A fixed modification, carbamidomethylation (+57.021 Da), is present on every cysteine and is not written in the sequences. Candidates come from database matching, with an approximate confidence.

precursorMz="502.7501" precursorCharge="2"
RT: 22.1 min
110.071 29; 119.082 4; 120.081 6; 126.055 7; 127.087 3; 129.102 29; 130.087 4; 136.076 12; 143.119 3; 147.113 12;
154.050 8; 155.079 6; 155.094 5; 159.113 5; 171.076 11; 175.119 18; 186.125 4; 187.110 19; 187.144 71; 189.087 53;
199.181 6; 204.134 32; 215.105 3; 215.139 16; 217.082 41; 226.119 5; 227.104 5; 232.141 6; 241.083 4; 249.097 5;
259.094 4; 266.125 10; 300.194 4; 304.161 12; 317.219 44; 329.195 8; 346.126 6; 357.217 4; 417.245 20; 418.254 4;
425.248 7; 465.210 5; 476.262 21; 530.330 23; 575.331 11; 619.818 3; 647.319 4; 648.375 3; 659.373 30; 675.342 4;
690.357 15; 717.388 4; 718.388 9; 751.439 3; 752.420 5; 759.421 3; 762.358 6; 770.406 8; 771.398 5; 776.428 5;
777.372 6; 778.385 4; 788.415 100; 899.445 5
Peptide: SEEELLER (99%)
Modifications: none; Calculated mass: 1003.4822 Da; Error: +3.4 ppm; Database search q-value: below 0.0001; Protein's organism: Mus musculus; Measured neutral mass: 1003.486 Da; Order not shown by the fragments: S1-E2
Fragment ions: 788.415: y6, 189.087: a2, 217.082: b2, 659.373: y5, 530.330: y4, 417.245: y3, 175.119: y1, 304.161: y2, 770.406: y6-H2O, 346.126: b3, 899.445: y7-H2O
Probable co-eluting peptide: HQFGTDKDVFGPR, 3+, precursor 501.92. Ions: 266.125: b2, 329.195: y3, 476.262: y4, 575.331: y5, 690.357: y6

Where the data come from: The origin of the sample is Mus musculus. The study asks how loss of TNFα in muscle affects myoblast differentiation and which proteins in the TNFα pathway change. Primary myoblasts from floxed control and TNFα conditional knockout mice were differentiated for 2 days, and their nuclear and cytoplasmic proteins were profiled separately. The sample: material: primary myoblasts; genotype: floxed control (Tnf flox); time: 2 days differentiation; extract: nuclear protein fraction. The protease here was trypsin. Setup: Orbitrap Exploris 480, HCD.